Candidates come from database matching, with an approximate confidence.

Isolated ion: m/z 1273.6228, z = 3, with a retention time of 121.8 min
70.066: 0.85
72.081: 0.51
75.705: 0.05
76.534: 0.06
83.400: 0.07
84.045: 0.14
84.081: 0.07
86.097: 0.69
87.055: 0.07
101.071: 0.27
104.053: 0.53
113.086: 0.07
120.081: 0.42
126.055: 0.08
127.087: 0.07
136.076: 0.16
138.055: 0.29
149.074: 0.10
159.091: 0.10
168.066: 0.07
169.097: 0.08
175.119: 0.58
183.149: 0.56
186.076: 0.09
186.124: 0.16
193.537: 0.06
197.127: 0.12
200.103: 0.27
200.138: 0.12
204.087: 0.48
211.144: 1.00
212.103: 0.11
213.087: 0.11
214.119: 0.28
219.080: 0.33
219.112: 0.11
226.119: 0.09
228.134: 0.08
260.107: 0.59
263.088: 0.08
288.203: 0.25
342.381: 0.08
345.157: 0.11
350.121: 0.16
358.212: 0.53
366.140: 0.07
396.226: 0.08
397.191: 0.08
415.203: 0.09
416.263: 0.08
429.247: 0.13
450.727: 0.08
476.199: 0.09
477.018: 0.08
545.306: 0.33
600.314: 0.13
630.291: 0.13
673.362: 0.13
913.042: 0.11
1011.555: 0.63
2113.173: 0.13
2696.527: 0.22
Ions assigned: imm(P) = 70.066 | imm(V) = 72.081 | imm(E-H2O) = 84.045 | imm(L/I) = 86.097 | imm(N) = 87.055 | imm(Q) = 101.071 | imm(M) = 104.053 | imm(F) = 120.081 | y1 = 175.119 | int PL-CO = 183.149 | int VN-CO = 186.124 | int VP = 197.127 | int AQ = 200.103 | int PL = 211.144 | int NP = 212.103 | int PD = 213.087 | int VN = 214.119 | b2 = 219.080 | int FA = 219.112 | int PQ = 226.119 | int MQ = 260.107 | int MM = 263.088 | y2 = 288.203 | int MVN = 345.157 | b3 = 350.121 | int PLF = 358.212 | y3 = 416.263 | int PLFA = 429.247 | int MMVN = 476.199 | y4 = 545.306 | int PLFAGN = 600.314 | int PDFAAQ = 630.291 | y5 = 673.362 | y8 = 1011.555
Peptide: SMMQTLAQNPDFAAQMMVNVPLFAGNPQLQEQLR [low, 60%]

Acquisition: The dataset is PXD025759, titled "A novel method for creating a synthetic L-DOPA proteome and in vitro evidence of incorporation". Organism: Homo sapiens. Sample details: strain: SH-SY5Y; material: cell lysate tryptic digest (pooled, untreated cells); treatment: none (unconverted control digest); dose: none. Enzyme: trypsin. The mass spectrometer was Q Exactive.